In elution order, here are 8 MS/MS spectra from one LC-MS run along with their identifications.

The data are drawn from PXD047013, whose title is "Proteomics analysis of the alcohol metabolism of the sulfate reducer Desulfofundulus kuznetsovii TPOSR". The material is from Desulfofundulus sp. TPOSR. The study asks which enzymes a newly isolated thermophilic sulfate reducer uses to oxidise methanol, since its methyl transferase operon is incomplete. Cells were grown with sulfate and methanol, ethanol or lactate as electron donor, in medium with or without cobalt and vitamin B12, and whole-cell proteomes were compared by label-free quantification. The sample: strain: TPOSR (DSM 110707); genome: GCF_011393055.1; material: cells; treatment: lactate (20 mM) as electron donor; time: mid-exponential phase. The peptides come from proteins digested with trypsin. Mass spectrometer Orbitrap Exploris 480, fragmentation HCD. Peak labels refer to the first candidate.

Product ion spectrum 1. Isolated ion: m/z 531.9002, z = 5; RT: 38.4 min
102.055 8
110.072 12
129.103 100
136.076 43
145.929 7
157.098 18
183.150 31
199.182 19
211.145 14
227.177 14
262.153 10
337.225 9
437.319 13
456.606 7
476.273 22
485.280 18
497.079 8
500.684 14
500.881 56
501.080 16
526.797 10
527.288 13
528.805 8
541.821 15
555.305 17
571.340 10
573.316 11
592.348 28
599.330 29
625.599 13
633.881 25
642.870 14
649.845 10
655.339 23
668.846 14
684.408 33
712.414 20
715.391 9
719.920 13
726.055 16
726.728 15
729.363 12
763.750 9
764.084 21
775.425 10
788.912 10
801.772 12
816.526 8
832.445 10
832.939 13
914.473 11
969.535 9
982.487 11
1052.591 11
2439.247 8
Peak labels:
102.055,immonium E
110.072,immonium H
129.103,a2
136.076,immonium Y
157.098,b2
183.150,internal PL-CO
199.182,internal LI-CO
211.145,internal PL
227.177,internal LI
262.153,y2
476.273,y8-H2O 2+
485.280,y8 2+
500.684,y21 5+
541.821,y9 2+
592.348,y10 2+
599.330,y5
642.870,y11 2+
655.339,y16 3+
712.414,y6
715.391,b19 3+
726.055,y18 3+
763.750,y19 3+
764.084,y19 3+ isotope
832.445,y14 2+
832.939,y14 2+ isotope
Best hit: GVPLILVHYDTYTTIEKISHLSR, probability 99%

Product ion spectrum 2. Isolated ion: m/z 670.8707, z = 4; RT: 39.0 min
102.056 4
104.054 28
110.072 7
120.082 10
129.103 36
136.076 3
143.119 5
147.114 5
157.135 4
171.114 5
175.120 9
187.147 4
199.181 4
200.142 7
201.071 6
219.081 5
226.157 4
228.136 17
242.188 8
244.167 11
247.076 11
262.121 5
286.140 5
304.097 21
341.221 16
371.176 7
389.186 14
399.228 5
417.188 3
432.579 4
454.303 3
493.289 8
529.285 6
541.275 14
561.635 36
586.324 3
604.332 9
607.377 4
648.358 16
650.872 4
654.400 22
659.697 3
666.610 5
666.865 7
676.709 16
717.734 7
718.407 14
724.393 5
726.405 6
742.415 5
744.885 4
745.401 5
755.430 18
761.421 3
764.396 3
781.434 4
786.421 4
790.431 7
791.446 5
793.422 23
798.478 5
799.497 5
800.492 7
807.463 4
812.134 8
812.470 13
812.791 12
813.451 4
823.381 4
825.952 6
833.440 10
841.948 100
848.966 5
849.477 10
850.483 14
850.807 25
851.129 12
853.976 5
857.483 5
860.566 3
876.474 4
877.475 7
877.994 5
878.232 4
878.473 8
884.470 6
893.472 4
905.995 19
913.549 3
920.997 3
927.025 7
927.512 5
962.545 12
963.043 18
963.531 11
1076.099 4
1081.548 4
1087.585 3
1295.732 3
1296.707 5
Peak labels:
104.054,immonium M
110.072,immonium H
120.082,immonium F
175.120,y1
219.081,a2
247.076,b2
286.140,internal DGI
304.097,b3
341.221,internal ILN
389.186,a4
399.228,internal DGIL
417.188,b4
454.303,internal ILNI
529.285,y14 3+
561.635,y15 3+
604.332,y16 3+
650.872,y11 2+
666.610,parent-NH3 4+
666.865,parent-NH3 4+ isotope
717.734,y19 3+
744.885,y13 2+
755.430,y20 3+
793.422,y14 2+
812.134,y22 3+
812.470,y22 3+ isotope
833.440,y15-NH3 2+
841.948,y15 2+
850.483,y23 3+
860.566,y7
905.995,y16 2+
962.545,y17 2+
963.043,y17 2+ isotope
1076.099,y19 2+
Best hit: MDGILNILKPPGMTSHDVVAFIRR, probability 99%

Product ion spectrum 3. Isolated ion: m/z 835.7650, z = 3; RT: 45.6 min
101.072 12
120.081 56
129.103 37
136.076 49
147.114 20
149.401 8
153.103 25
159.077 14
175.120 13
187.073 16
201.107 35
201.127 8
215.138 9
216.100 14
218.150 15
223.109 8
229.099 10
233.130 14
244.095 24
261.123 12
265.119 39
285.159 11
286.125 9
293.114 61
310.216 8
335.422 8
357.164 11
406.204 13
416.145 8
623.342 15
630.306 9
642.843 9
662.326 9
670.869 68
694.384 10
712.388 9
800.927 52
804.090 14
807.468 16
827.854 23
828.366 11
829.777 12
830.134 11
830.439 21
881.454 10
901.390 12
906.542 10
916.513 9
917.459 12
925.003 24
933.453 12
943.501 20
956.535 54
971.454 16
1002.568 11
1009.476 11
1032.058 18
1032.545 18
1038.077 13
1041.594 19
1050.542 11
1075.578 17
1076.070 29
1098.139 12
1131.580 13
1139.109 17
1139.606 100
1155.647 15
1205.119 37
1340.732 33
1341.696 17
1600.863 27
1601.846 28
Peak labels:
101.072,immonium Q
129.103,y1-H2O
136.076,immonium Y
147.114,y1
201.127,y2-NH3
218.150,y2
265.119,a2
285.159,internal NGL
293.114,b2
406.204,b3
623.342,y5
670.869,y12 2+
694.384,y6
800.927,y14 2+
807.468,y7
829.777,parent-H2O 3+
906.542,y8
933.453,b17-NH3 2+
1050.542,y19 2+
1340.732,y12
1600.863,y14
Best hit: YELSQNGLPYPAEHVLAYLEAK, probability 90%

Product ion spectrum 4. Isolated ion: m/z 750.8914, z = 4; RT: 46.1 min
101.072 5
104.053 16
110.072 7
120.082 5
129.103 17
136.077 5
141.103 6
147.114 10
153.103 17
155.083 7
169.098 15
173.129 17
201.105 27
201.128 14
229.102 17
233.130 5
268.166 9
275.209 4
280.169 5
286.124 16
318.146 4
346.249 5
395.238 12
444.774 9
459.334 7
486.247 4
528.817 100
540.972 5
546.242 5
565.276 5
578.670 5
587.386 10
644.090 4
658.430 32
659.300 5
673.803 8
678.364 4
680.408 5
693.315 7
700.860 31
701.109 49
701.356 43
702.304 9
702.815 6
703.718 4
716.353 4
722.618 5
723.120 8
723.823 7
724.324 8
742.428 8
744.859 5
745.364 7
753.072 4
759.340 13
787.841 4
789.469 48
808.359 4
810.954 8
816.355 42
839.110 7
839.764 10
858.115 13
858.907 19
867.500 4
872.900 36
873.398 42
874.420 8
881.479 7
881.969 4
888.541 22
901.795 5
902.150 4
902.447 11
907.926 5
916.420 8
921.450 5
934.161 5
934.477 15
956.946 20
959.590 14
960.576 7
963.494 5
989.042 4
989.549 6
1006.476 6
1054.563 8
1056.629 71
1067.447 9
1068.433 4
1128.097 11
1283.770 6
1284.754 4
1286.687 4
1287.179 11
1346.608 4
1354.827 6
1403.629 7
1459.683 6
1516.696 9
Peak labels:
101.072,immonium Q
104.053,immonium M
110.072,immonium H
120.082,immonium F
129.103,y1-H2O
147.114,y1
268.166,internal GIP
275.209,y2
346.249,y3
395.238,y7 2+
444.774,y8 2+
459.334,y4
486.247,b5
528.817,y10 2+
540.972,y16 3+
546.242,internal PM[Oxidation]GPF
565.276,b6-H2O
578.670,y17 3+
587.386,y5
658.430,y6
693.315,internal PM[Oxidation]GPFF
722.618,y27 4+
742.428,y15 2+
759.340,b13 2+
789.469,y7
810.954,y16 2+
839.110,y23 3+
858.115,y24 3+
867.500,y17 2+
888.541,y8
916.420,b17 2+
959.590,y9
989.042,y19 2+
989.549,y19 2+ isotope
1006.476,b9-H2O
1056.629,y10
1283.770,y13
1286.687,y24 2+
1287.179,y24 2+ isotope
Best hit: LAPM[Oxidation]GPFFM[Oxidation]QDLHEAGGIPAVMAQLAKK, probability 98%

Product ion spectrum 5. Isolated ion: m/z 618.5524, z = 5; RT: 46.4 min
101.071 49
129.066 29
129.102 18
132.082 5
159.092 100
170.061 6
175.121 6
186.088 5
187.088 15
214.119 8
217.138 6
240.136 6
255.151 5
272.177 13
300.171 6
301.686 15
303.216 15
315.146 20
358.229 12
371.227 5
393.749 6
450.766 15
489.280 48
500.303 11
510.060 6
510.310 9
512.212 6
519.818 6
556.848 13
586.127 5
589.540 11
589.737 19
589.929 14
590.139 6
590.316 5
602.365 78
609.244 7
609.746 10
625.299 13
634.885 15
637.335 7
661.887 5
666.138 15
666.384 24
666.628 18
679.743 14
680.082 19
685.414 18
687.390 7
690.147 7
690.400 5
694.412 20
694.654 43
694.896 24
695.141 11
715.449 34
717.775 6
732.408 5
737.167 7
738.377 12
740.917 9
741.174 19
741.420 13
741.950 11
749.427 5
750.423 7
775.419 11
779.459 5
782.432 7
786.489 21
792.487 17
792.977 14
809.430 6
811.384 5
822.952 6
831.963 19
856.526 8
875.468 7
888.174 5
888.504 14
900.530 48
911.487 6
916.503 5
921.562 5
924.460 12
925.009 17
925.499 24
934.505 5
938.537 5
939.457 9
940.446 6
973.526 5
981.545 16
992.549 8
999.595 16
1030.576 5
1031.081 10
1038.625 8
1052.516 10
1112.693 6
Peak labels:
101.071,a2
129.066,b2
159.092,immonium W
175.121,y1
186.088,internal NA
214.119,internal VN
272.177,internal WL-CO
300.171,internal WL
301.686,y5 2+
303.216,y2
315.146,b3
358.229,y6 2+
393.749,y7 2+
450.766,y8 2+
489.280,y4
500.303,y9 2+
556.848,y10 2+
602.365,y5
634.885,y12 2+
679.743,y19 3+
680.082,y19 3+ isotope
685.414,y13 2+
715.449,y6
741.950,y14 2+
779.459,y22 3+
786.489,y7
792.487,y15 2+
856.526,y16 2+
900.530,y8
999.595,y9
1052.516,b10
1112.693,y10
Best hit: GAWLSTHGELPVEKTLTGVLVNAIIGEKR, probability 99%

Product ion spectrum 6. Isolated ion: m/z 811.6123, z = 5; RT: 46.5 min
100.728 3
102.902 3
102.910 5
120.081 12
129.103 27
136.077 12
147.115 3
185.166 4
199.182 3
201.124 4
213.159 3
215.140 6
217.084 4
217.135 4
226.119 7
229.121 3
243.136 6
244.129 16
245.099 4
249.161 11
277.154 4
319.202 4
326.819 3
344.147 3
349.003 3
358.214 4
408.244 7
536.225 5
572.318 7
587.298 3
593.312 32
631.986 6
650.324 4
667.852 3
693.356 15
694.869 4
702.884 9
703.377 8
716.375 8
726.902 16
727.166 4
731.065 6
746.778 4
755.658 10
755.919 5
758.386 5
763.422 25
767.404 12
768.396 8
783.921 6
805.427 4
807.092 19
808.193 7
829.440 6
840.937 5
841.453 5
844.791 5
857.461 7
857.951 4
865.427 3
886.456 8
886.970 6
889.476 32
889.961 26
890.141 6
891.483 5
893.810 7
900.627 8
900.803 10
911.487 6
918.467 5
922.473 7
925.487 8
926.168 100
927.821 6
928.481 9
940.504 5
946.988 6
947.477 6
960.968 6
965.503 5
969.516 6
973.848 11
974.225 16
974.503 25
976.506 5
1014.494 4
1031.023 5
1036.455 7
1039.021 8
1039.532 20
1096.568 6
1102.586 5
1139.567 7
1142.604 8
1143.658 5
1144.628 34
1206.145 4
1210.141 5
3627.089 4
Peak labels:
120.081,immonium F
129.103,y1-H2O
147.115,y1
201.124,y4-NH3 2+
319.202,y3
536.225,b5
593.312,y16 3+
702.884,y13 2+
758.386,y14-H2O 2+
767.404,y14 2+
808.193,parent-NH3 5+
840.937,y15 2+
889.476,y16 2+
946.988,y17 2+
973.848,y26 3+
974.503,b18 2+
1031.023,b19 2+
1036.455,b10
1143.658,y11
Best hit: FGSPM[Oxidation]ITNDGVTIAREIELTDPFENM[Oxidation]GAQLVKEVATK, probability 90%

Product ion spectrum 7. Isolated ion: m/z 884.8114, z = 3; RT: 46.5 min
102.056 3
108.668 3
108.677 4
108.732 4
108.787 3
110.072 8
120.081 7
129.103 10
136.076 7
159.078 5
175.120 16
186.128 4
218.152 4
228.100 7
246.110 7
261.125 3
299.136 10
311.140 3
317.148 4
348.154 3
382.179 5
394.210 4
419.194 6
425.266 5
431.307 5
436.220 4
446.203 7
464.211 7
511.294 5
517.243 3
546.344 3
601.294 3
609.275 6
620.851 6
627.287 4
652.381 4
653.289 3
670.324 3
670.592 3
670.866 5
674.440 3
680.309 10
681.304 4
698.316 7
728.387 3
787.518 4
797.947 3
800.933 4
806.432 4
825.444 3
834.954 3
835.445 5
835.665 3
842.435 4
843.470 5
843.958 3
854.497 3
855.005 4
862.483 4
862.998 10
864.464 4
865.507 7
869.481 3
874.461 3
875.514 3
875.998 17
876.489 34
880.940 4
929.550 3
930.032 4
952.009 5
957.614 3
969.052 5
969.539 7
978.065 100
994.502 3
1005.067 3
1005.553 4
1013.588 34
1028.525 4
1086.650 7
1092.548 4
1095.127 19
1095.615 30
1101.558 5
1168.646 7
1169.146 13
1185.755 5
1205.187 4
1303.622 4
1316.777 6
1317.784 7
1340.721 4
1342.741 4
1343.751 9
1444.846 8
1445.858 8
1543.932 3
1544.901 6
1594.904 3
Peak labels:
102.056,immonium E
120.081,immonium F
136.076,immonium Y
159.078,b2
175.120,y1
228.100,b3-H2O
246.110,b3
299.136,b4-H2O
311.140,internal FY
317.148,b4
382.179,internal AFY
431.307,y3
436.220,a5
446.203,b5-H2O
464.211,b5
511.294,internal PGASVV
546.344,y4
609.275,b6-H2O
627.287,b6
670.324,a7
674.440,y5
680.309,b7-H2O
698.316,b7
787.518,y6
865.507,y15 2+
929.550,y17 2+
957.614,y8
969.052,y18-H2O 2+
969.539,y18-NH3 2+
978.065,y18 2+
1005.067,y19-NH3 2+
1013.588,y19 2+
1086.650,y9
1095.127,y20 2+
1168.646,y21 2+
1169.146,y21 2+ isotope
1185.755,y10
1316.777,y11
1317.784,y11 isotope
1444.846,y12
1445.858,y12 isotope
1543.932,y13
Best hit: TGSAFYAPGASVVQMVEAVLKDKKR, probability 99%

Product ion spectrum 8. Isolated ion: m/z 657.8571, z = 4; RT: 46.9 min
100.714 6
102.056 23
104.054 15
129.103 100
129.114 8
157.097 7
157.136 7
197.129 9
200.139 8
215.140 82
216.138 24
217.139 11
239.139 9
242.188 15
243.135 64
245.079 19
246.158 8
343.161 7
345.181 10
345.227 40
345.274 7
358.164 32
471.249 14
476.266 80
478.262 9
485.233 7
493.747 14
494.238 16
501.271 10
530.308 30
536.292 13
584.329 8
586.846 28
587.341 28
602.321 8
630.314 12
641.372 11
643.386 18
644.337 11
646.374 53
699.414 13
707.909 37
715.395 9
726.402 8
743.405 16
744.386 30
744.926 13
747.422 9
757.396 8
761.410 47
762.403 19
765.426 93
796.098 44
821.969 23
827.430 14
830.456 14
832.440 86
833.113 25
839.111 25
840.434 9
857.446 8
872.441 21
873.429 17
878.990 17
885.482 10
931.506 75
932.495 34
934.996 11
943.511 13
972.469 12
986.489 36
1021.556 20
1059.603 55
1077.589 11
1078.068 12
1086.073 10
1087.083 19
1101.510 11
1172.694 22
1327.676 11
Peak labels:
102.056,immonium E
104.054,immonium M
129.103,internal GV-CO
129.114,immonium R
157.097,internal GV
215.140,a2
242.188,internal IK
243.135,b2
245.079,internal DE
246.158,y2
343.161,internal VEN
345.181,internal ESK
345.227,y3
358.164,internal LDE
471.249,internal LDEI
476.266,y4
485.233,b9-NH3 2+
493.747,b9 2+
530.308,y10 2+
586.846,y11 2+
643.386,y12 2+
644.337,b6
646.374,y6
707.909,y13 2+
743.405,b7
744.386,y7-NH3
761.410,y7
765.426,y14 2+
796.098,y22 3+
821.969,y15 2+
832.440,y8
839.111,y23 3+
872.441,b8
878.990,y16 2+
931.506,y9
934.996,y17-NH3 2+
943.511,y17 2+
986.489,b9
1021.556,y19 2+
1059.603,y10
1086.073,y20 2+
1172.694,y11
Best hit: IESKEGVENLDEIIKVADGIMVAR, probability 99%